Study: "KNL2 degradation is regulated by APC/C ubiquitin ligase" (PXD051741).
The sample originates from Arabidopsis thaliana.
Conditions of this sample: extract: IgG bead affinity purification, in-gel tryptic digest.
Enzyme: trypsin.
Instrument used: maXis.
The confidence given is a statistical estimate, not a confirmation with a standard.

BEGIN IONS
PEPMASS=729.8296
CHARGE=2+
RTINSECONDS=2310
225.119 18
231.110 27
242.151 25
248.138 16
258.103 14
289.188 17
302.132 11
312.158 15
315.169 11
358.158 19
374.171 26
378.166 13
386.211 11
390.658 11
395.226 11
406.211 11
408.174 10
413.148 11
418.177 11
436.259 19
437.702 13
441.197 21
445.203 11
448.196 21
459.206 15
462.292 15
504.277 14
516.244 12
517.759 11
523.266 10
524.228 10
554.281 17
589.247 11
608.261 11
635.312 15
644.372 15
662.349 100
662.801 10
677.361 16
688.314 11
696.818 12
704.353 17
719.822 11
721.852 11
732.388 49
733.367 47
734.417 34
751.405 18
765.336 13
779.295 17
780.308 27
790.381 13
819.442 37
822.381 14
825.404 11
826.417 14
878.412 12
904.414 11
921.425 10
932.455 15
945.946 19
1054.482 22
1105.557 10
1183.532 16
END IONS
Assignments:
mz,ion
289.188,y3
436.259,y4
662.349,y6
825.404,y7
1054.482,y9
1183.532,y10
779.295,b6-H2O
248.138,a2
Proposed sequence: QFEDNYPEFAAK, 0.99
PTMs: none
Chemical formula: C67H91N15O22
Monoisotopic mass: 1457.6463 Da
Bond coverage: 6 of 11
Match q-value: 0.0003
Measured neutral mass: 1457.645 Da